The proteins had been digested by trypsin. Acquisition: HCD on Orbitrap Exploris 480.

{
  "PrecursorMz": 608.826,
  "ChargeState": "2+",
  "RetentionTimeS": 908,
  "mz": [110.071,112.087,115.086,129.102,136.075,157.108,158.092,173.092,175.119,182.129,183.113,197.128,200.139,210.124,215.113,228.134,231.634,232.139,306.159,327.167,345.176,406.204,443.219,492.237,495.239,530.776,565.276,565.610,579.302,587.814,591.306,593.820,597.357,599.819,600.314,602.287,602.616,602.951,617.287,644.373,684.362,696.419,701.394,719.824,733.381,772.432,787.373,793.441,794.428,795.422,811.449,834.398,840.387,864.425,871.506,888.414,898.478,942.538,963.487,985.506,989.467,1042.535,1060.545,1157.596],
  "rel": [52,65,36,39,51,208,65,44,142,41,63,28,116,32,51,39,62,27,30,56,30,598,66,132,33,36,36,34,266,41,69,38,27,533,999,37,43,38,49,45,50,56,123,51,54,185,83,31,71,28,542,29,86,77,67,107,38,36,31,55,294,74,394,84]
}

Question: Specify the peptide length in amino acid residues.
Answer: Residues: 11.

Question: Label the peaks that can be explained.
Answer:
m/z 175.119: y1 +R
m/z 232.139: y2 +G
m/z 406.204: y4 +SS
m/z 733.381: y7 +LVD
m/z 864.425: y8 +M
m/z 963.487: y9 +V
m/z 1060.545: y10 +P
m/z 530.776: y10^2+
m/z 597.357: b5
m/z 696.419: b6 +V
m/z 811.449: b7 +D
m/z 898.478: b8 +S
m/z 985.506: b9 +S
m/z 1042.535: b10 +G
m/z 157.108: y1-18
m/z 158.092: y1-17
m/z 215.113: y2-17
m/z 602.287: y6-18
m/z 793.441: b7-18
m/z 794.428: b7-17
m/z 599.819: parent-18^2+
m/z 600.314: parent-17^2+
m/z 197.128: int(PV)
m/z 112.087: imm R-17

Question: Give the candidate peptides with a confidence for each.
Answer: RPVMLVDSSGR [very strong]
Likely interfering peptide: QVTTCQLHMR (2+, m/z 608.80): b2 228.134, y2 306.159, y3 443.219, y5 684.362, y6 787.373, y7 888.414, y8 989.467